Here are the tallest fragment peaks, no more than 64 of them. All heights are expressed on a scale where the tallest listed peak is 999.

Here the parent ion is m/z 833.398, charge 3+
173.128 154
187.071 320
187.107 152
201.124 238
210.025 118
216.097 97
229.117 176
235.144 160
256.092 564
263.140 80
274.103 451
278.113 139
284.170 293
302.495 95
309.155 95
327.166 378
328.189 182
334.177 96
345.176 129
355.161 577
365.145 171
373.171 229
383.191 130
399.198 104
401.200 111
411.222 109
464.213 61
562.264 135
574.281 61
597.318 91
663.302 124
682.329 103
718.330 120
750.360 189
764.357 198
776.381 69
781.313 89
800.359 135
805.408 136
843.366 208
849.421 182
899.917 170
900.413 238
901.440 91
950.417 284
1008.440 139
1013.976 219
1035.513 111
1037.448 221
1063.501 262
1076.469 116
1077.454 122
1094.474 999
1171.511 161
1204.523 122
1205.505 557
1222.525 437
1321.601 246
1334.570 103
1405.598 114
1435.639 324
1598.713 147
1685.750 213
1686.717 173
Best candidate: ADSVVDLLSYNVQGSGETTYDHK
Chance of being right: 99%
Modified residues: none
Elemental formula: C107H164N28O41
Monoisotopic mass: 2497.1609 Da
Intensity explained: 75%
Cleavages seen: 18 of 22
Source protein: Apolipoprotein B-100 (APOB, P04114)
Residues: 1393-1415
Organism: Homo sapiens
Neutral mass: 2497.172 Da
Fragment annotation: 284.170 [y(2)], 399.198 [y(3)], 562.264 [y(4)], 663.302 [y(5)], 764.357 [y(6)], 950.417 [y(8)], 1037.448 [y(9)], 1094.474 [y(10)], 1222.525 [y(11)], 1321.601 [y(12)], 1435.639 [y(13)], 718.330 [y(13)(2+)], 1598.713 [y(14)], 1685.750 [y(15)], 843.366 [y(15)(2+)], 899.917 [y(16)(2+)], 1013.976 [y(18)(2+)], 1063.501 [y(19)(2+)], 187.071 [b(2)], 274.103 [b(3)], 373.171 [b(4)], 1076.469 [y(10)-18], 1077.454 [y(10)-17], 1204.523 [y(11)-18], 1205.505 [y(11)-17], 256.092 [b(3)-18], 355.161 [b(4)-18], 682.329 [b(7)-18], 345.176 [a(4)], 173.128 [int(LS-28)], 187.107 [int(SV)], 201.124 [int(LS)], 229.117 [int(DL)], 278.113 [int(YN)], 328.189 [int(VDL)], 365.145 [int(SYN)], 401.200 [int(DSVV)], 464.213 [int(SYNV)], 900.413 [y(16)(2+) iso1]

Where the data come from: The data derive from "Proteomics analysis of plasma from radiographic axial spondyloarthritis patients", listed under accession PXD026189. This sample is of Homo sapiens origin. The sample: material: depleted plasma; treatment: adalimumab; clinical group: axial spondyloarthritis, non-responder. Enzyme used for proteolysis: trypsin. For these measurements the instrument was Q Exactive HF.